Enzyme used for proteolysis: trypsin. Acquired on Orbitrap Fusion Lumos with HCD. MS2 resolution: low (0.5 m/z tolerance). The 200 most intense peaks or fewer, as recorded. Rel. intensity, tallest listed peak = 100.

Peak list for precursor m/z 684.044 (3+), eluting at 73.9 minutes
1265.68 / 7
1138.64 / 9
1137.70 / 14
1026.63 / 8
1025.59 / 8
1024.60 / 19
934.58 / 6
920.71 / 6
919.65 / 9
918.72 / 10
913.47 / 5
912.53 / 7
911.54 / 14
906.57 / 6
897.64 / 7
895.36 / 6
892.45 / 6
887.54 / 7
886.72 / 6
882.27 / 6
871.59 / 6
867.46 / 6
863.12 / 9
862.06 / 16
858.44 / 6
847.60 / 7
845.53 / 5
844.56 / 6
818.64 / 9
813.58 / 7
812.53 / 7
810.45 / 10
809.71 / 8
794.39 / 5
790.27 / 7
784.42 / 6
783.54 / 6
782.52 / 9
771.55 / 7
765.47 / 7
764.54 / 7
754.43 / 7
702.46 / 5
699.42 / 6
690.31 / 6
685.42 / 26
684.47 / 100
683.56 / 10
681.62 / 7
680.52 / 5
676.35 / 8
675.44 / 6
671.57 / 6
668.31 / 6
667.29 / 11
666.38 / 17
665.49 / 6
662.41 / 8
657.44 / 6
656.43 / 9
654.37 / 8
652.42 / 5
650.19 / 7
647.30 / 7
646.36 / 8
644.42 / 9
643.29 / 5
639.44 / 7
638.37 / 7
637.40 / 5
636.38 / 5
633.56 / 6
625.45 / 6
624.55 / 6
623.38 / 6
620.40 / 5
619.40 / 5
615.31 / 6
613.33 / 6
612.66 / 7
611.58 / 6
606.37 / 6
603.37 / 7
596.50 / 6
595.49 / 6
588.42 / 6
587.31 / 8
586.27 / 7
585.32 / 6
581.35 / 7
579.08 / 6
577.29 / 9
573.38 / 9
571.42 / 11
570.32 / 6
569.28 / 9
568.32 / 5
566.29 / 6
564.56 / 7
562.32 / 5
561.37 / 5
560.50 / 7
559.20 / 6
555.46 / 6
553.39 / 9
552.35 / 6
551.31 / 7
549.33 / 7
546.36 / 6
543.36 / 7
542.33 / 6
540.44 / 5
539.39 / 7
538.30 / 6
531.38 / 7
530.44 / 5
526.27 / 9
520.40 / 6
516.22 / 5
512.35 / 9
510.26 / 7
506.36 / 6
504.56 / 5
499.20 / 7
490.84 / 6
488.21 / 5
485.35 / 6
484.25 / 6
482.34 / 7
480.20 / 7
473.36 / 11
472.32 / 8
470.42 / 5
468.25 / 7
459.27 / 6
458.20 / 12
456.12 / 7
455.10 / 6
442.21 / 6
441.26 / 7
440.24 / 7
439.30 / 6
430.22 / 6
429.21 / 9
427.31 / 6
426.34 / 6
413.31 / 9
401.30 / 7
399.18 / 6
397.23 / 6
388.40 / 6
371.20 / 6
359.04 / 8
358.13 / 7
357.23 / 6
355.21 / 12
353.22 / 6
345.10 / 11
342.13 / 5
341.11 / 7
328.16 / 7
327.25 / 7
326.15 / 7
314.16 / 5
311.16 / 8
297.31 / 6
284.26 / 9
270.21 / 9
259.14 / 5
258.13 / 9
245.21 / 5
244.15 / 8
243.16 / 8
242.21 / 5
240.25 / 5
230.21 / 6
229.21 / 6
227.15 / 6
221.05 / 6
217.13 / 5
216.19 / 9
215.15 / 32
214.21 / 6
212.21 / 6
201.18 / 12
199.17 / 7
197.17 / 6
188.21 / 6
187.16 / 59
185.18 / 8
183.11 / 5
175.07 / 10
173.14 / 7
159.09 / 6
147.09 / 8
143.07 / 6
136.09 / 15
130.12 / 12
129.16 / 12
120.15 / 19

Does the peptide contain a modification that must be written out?
None to report.

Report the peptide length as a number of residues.
Residues: 17.

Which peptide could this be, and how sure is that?
1) TLLSQELQILEQQLEHK	confident

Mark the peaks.
187.16 a(2), 215.15 b(2), 1024.60 y(8), 1137.70 y(9), 911.54 y(7), 918.72 y(15)^2+, 569.28 y(9)^2+ or y(14)-H2O^3+, 284.26 y(2), 526.27 y(4), 818.64 y(13)^2+, 644.42 a(6) or y(16)-H2O^3+, 413.31 y(3), 782.52 y(6), 1138.64 y(9) iso1, 654.37 y(5), 147.09 y(1), 1026.63 b(9), 1025.59 y(8) iso1, 543.36 b(5), 912.53 y(7) iso1, 1265.68 y(10), 633.56 y(10)^2+

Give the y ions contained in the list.
y1, y2, y3, y4, y5, y6, y7, y8, y9, y10, y13 and y15.

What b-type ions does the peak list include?
b2, b5 and b9.

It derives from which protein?
Tyrosine-protein kinase (A0A913YYM1), residues 321 to 337.

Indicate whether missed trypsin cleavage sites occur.
No site was missed.